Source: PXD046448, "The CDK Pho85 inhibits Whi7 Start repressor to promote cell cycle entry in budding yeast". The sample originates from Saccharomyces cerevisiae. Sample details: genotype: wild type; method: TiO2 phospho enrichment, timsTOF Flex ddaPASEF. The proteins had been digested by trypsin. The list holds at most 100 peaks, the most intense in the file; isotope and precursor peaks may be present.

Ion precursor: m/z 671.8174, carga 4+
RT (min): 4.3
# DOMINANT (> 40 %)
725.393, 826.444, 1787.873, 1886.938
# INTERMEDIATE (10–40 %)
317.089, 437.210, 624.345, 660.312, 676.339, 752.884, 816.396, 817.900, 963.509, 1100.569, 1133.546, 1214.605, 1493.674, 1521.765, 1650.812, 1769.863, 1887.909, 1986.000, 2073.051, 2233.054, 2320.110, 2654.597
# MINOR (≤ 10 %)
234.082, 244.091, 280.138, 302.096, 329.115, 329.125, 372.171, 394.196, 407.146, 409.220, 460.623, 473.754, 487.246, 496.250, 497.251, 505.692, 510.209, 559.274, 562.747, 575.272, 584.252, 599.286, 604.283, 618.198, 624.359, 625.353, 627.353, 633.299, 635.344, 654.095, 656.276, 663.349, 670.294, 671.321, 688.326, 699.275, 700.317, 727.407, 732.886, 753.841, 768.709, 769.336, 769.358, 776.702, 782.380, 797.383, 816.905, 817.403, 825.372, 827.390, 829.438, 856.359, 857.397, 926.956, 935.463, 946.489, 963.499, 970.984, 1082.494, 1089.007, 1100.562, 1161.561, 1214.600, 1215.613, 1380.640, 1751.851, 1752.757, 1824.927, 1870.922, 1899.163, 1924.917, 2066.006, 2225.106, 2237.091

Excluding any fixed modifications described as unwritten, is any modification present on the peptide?
Yes - carbamidomethylation on C5.

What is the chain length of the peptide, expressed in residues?
23 residues in total.

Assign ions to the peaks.
409.220 is y3 | 496.250 is y4 | 497.251 is y4 isotope | 599.286 is y10-NH3²⁺ | 624.345 is y5 | 625.353 is y5 isotope | 676.339 is y11²⁺ | 725.393 is y6 | 732.886 is y12²⁺ | 752.884 is y13-NH3²⁺ | 826.444 is y7 | 857.397 is y22³⁺ | 935.463 is y16-NH3²⁺ | 946.489 is y8-NH3 | 963.499 is y8 | 1100.562 is y9 | 1214.600 is y10 | 1215.613 is y10 isotope | 1521.765 is y13 | 1650.812 is y14 | 1769.863 is y15-H2O | 1787.873 is y15 | 1886.938 is y16 | 1986.000 is y17 | 2073.051 is y18 | 2233.054 is y19 | 2320.110 is y20

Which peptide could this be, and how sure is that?
1) NSYSC[Carbamidomethyl]SVVHEGLHNHHTTKSFSR [99%]

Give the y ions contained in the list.
y3, y4, y5, y6, y7, y8, y9, y10, y11, y12, y13, y14, y15, y16, y17, y18, y19, y20 and y22.

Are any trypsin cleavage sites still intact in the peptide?
Count: 1. Location: after K19.

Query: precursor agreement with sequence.
A theoretical m/z of 671.8150 puts the error at +3.5 ppm.

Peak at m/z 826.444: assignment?
At m/z 826.444: y7, corresponding to the last 7 residues (TTKSFSR), charge 1+.